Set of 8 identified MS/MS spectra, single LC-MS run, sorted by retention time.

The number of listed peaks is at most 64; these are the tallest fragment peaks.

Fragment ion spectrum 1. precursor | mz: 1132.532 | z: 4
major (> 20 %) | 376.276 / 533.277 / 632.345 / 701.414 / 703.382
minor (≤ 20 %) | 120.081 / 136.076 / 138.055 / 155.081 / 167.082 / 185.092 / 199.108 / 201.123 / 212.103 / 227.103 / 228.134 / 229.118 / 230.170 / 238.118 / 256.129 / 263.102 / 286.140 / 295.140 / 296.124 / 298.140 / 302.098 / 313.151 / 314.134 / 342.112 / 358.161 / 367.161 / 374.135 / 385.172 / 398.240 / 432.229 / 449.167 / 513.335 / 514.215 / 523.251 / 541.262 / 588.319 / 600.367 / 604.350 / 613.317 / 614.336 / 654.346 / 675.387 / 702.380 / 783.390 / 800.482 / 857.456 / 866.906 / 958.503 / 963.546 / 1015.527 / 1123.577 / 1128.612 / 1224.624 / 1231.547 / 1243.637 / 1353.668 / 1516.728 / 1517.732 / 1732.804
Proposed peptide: (tmt)-SDTVAPGTGIDLEFDADVQTM(ox)SPEASEYETC(cam)YVTSHK(tmt) via the M+2 peak
P(correct): 98%
Elemental formula: C188[13C]8H300N44[15N]2O72S2
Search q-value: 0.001
Protein's organism: Homo sapiens
Residues the ladder does not order: S1-D2, P6-G7, L12-A25, S26-E27
Peak annotations: 376.276 [y1]; 513.335 [y2]; 600.367 [y3]; 701.414 [y4]; 800.482 [y5]; 963.546 [y6]; 1123.577 [y7]; 1224.624 [y8]; 1353.668 [y9]; 1516.728 [y10]; 1732.804 [y12]; 866.906 [y12(2+)]; 432.229 [b2]; 533.277 [b3]; 632.345 [b4]; 703.382 [b5]; 857.456 [b7]; 958.503 [b8]; 1015.527 [b9]; 1128.612 [b10]; 1243.637 [b11]; 614.336 [b4-H2O]; 604.350 [a4]; 675.387 [a5]; 155.081 [int. PG]; 167.082 [int. SP-H2O]; 185.092 [int. SP]; 199.108 [int. PE-CO]; 201.123 [int. TV]; 227.103 [int. PE]; 228.134 [int. VQ]; 229.118 [int. ID]; 238.118 [int. PGT-H2O]; 256.129 [int. PGT]; 263.102 [int. FD]; 286.140 [int. GID]; 296.124 [int. SPE-H2O]; 298.140 [int. PEA]; 302.098 [int. DAD]; 313.151 [int. PGTG]; 314.134 [int. SPE]; 358.161 [int. DLE]; 385.172 [int. SPEA]; 449.167 [int. FDAD]; 514.215 [int. PEASE]; 541.262 [int. PGTGID]; 120.081 [Imm-F]; 136.076 [Imm-Y]; 230.170 [intact tag]; 1517.732 [y10 isotope]

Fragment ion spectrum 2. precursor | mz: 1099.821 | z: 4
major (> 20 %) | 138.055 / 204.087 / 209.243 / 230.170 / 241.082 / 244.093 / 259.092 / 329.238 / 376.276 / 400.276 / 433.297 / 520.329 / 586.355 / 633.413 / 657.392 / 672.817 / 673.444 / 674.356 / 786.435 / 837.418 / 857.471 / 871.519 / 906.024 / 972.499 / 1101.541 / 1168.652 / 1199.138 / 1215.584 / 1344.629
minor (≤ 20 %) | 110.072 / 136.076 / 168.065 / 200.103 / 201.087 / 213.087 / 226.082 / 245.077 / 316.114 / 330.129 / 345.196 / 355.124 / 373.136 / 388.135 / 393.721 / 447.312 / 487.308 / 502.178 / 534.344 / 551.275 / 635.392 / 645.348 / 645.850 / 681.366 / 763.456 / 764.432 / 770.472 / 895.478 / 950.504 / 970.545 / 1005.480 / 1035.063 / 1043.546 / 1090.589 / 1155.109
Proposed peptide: (tmt)-VAWAEADENEEEAVILAQEEEGVEK(tmt)PAETHLSGK(tmt) via the M+1 peak
P(correct): 99%
Elemental formula: C183[13C]12H307N44[15N]3O67
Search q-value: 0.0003
Protein's organism: Homo sapiens
Residues the ladder does not order: E11-L16, A17-E19, G22-E24, P26-E28
Peak annotations: 376.276 [y1]; 433.297 [y2]; 520.329 [y3]; 633.413 [y4]; 770.472 [y5]; 871.519 [y6]; 1168.652 [y9]; 763.456 [y10(2+)]; 906.024 [y13(2+)]; 970.545 [y14(2+)]; 1035.063 [y15(2+)]; 1199.138 [y18(2+)]; 329.238 [b1]; 400.276 [b2]; 586.355 [b3]; 657.392 [b4]; 786.435 [b5]; 857.471 [b6]; 972.499 [b7]; 1101.541 [b8]; 1215.584 [b9]; 1344.629 [b10]; 1090.589 [y16-H2O(2+)]; 1155.109 [y17-NH3(2+)]; 200.103 [int. AQ]; 201.087 [int. AE]; 226.082 [int. EN-H2O]; 241.082 [int. EE-H2O]; 244.093 [int. EN]; 245.077 [int. DE]; 259.092 [int. EE]; 316.114 [int. EAD]; 330.129 [int. EEA]; 355.124 [int. ENE-H2O]; 373.136 [int. ENE]; 388.135 [int. EEE]; 487.308 [int. EK(tmt)]; 502.178 [int. ENEE]; 110.072 [Imm-H]; 230.170 [intact tag]

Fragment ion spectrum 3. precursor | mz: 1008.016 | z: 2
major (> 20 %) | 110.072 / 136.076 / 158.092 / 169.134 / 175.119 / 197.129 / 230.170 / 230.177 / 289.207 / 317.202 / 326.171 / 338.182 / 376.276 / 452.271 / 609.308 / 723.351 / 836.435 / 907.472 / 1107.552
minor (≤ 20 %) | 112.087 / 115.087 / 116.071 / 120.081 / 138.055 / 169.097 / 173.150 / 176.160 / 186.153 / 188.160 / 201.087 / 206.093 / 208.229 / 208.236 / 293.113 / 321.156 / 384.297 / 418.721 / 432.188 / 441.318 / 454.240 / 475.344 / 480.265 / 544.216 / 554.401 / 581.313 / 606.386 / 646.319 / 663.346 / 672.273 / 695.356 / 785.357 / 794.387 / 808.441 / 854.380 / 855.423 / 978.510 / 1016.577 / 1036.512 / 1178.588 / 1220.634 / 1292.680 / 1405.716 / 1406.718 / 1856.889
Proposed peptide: (tmt)-SYENLAAEIMPVEYR via the M+1 peak
P(correct): 99%
Elemental formula: C87[13C]4H141N20[15N]O28S
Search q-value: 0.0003
Protein's organism: Homo sapiens
Residues the ladder does not order: P11-E13
Peak annotations: 175.119 [y1]; 338.182 [y2]; 663.346 [y5]; 794.387 [y6]; 454.240 [y7(2+)]; 1036.512 [y8]; 1178.588 [y10]; 1405.716 [y12]; 317.202 [b1]; 480.265 [b2]; 609.308 [b3]; 723.351 [b4]; 836.435 [b5]; 907.472 [b6]; 978.510 [b7]; 1107.552 [b8]; 1220.634 [b9]; 158.092 [y1-NH3]; 321.156 [y2-NH3]; 646.319 [y5-NH3]; 289.207 [a1]; 452.271 [a2]; 581.313 [a3]; 695.356 [a4]; 808.441 [a5]; 169.134 [int. PV-CO]; 197.129 [int. PV]; 201.087 [int. AE]; 293.113 [int. YE]; 326.171 [int. PVE]; 112.087 [Imm-R-NH3]; 136.076 [Imm-Y]; 230.170 [intact tag]; 1406.718 [y12 isotope]

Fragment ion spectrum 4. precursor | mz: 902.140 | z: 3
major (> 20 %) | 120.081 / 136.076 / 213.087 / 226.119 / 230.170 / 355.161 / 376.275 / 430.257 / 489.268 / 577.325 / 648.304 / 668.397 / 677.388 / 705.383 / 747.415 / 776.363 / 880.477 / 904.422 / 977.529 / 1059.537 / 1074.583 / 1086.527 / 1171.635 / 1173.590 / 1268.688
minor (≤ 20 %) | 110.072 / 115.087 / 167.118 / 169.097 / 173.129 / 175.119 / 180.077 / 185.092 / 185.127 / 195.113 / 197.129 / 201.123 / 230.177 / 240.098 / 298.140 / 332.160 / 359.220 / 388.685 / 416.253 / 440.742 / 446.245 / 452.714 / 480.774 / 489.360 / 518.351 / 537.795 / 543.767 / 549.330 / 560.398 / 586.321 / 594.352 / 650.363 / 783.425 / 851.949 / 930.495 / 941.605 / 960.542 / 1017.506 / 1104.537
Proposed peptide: (tmt)-TDSDQQISILTVPAEEPGTFAVR via the M+1 peak
P(correct): 90%
Elemental formula: C115[13C]4H192N29[15N]O41
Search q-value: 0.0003
Protein's organism: Homo sapiens
Residues the ladder does not order: T1-D2, S3-D4, I9-V12, P13-E16, G18-V22
Peak annotations: 175.119 [y1]; 650.363 [y6]; 747.415 [y7]; 1173.590 [y11]; 446.245 [b2]; 648.304 [b4]; 776.363 [b5]; 904.422 [b6]; 1017.506 [b7]; 1104.537 [b8]; 1086.527 [b8-H2O]; 298.140 [int. PAE]; 120.081 [Imm-F]; 230.170 [intact tag]

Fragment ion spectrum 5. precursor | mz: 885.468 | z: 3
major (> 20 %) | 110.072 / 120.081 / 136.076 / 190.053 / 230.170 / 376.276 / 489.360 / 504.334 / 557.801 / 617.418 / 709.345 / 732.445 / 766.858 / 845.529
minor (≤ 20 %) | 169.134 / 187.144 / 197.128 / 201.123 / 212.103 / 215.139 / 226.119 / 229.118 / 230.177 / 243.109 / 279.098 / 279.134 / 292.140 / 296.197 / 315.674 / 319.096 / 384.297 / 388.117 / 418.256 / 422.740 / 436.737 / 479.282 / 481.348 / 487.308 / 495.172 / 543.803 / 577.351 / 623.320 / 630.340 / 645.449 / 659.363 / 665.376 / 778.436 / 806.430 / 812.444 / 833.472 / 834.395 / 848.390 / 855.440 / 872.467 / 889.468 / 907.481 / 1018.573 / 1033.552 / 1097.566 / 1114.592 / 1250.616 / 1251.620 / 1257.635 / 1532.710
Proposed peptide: (tmt)-ERDLELEMGDDYILDLQK(tmt) via the M+1 peak
P(correct): 99%
Elemental formula: C110[13C]8H191N25[15N]2O39S
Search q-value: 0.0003
Protein's organism: Homo sapiens
Residues the ladder does not order: E1-D3, L4-E5, L6-E7, G9-D10
Peak annotations: 376.276 [y1]; 504.334 [y2]; 617.418 [y3]; 732.445 [y4]; 845.529 [y5]; 630.340 [b3]; 315.674 [b3(2+)]; 872.467 [b5]; 436.737 [b5(2+)]; 1114.592 [b7]; 557.801 [b7(2+)]; 623.320 [b8(2+)]; 709.345 [b10(2+)]; 1532.710 [b11]; 766.858 [b11(2+)]; 848.390 [b12(2+)]; 487.308 [y2-NH3]; 855.440 [b5-NH3]; 1097.566 [b7-NH3]; 201.123 [int. DL-CO]; 229.118 [int. DL]; 279.098 [int. DY]; 136.076 [Imm-Y]; 230.170 [intact tag]

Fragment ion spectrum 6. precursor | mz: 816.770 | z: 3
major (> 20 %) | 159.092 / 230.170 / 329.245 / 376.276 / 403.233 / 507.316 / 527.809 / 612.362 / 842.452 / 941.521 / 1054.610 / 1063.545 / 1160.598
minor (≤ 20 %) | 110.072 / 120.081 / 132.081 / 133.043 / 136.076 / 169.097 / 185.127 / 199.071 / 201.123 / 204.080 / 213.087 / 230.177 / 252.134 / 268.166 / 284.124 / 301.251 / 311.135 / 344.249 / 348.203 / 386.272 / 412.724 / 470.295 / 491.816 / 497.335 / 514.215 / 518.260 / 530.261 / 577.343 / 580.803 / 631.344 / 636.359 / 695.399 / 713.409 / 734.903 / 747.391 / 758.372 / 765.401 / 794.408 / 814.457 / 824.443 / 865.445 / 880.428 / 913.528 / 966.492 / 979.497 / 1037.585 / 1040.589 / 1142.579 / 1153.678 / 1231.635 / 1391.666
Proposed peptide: (tmt)-RPLTLEDVWEVDEEMK(tmt) via the M+1 peak
P(correct): 99%
Elemental formula: C103[13C]8H177N23[15N]2O34S
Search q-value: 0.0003
Protein's organism: Homo sapiens
Residues the ladder does not order: P2-E6, W9-E10
Peak annotations: 376.276 [y1]; 507.316 [y2]; 636.359 [y3]; 765.401 [y4]; 880.428 [y5]; 979.497 [y6]; 386.272 [b1]; 470.295 [b6(2+)]; 1054.610 [b7]; 527.809 [b7(2+)]; 1153.678 [b8]; 577.343 [b8(2+)]; 734.903 [b10(2+)]; 747.391 [y4-H2O]; 1037.585 [b7-NH3]; 159.092 [Imm-W]; 230.170 [intact tag]

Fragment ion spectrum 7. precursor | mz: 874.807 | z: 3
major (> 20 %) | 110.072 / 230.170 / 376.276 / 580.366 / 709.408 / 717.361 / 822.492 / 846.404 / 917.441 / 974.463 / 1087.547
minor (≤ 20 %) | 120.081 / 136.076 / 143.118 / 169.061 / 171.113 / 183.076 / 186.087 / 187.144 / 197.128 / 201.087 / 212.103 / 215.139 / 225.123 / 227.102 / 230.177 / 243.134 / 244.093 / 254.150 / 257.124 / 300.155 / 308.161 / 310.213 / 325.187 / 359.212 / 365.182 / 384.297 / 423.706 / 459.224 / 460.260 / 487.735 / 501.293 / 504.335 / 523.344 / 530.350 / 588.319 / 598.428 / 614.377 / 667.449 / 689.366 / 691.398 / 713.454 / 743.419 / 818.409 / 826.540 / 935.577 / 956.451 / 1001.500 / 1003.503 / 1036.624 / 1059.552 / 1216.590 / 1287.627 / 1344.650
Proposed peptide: (tmt)-ETQEEAGIEAGQLTIIEGFK(tmt) via the M+1 peak
P(correct): 98%
Elemental formula: C110[13C]8H191N25[15N]2O39
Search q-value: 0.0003
Protein's organism: Homo sapiens
Residues the ladder does not order: Q12-L13
Peak annotations: 376.276 [y1]; 523.344 [y2]; 580.366 [y3]; 709.408 [y4]; 822.492 [y5]; 935.577 [y6]; 1036.624 [y7]; 359.212 [b1]; 460.260 [b2]; 588.319 [b3]; 717.361 [b4]; 846.404 [b5]; 917.441 [b6]; 974.463 [b7]; 1087.547 [b8]; 1216.590 [b9]; 1287.627 [b10]; 1344.650 [b11]; 691.398 [y4-H2O]; 956.451 [b7-H2O]; 689.366 [a4]; 818.409 [a5]; 1059.552 [a8]; 143.118 [int. GI-CO]; 171.113 [int. GI]; 183.076 [int. EA-H2O]; 186.087 [int. GQ]; 187.144 [int. LT-CO]; 197.128 [int. LT-H2O]; 201.087 [int. EA]; 215.139 [int. LT]; 225.123 [int. IE-H2O]; 243.134 [int. IE]; 257.124 [int. AGQ]; 300.155 [int. GIE]; 120.081 [Imm-F]; 230.170 [intact tag]

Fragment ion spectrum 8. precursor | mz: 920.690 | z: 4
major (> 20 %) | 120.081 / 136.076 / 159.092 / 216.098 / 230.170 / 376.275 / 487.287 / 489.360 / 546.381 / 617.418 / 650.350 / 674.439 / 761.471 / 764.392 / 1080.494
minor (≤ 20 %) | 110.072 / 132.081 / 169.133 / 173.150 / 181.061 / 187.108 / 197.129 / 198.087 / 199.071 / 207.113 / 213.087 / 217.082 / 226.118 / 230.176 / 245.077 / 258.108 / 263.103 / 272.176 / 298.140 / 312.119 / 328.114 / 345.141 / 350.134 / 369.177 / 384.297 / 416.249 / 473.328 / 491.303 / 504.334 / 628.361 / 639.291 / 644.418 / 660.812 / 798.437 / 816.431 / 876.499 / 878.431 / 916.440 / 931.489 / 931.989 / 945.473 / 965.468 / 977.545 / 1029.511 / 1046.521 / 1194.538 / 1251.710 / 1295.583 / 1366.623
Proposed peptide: (tmt)-WAYNNSDGGTAWISQESFDVDETDSGAGLK(tmt) via the M+1 peak
P(correct): 99%
Elemental formula: C155[13C]8H238N38[15N]2O57
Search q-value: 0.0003
Protein's organism: Homo sapiens
Residues the ladder does not order: W12-E22
Peak annotations: 376.275 [y1]; 489.360 [y2]; 546.381 [y3]; 617.418 [y4]; 674.439 [y5]; 761.471 [y6]; 876.499 [y7]; 977.545 [y8]; 416.249 [b1]; 487.287 [b2]; 650.350 [b3]; 764.392 [b4]; 878.431 [b5]; 965.468 [b6]; 1080.494 [b7]; 1194.538 [b9]; 1295.583 [b10]; 1366.623 [b11]; 198.087 [int. SQ-H2O]; 199.071 [int. ES-H2O]; 216.098 [int. SQ]; 217.082 [int. ES]; 245.077 [int. DE]; 258.108 [int. QE]; 263.103 [int. FD]; 345.141 [int. SQE]; 350.134 [int. SFD]; 120.081 [Imm-F]; 136.076 [Imm-Y]; 159.092 [Imm-W]; 230.170 [intact tag]

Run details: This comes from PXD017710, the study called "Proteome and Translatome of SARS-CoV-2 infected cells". The sample under study is from Homo sapiens. Sample details: run type: fraction series; material: cells; fraction: 3. The sample was digested using trypsin. Instrument used: Q Exactive HF. Fragmentation used: HCD.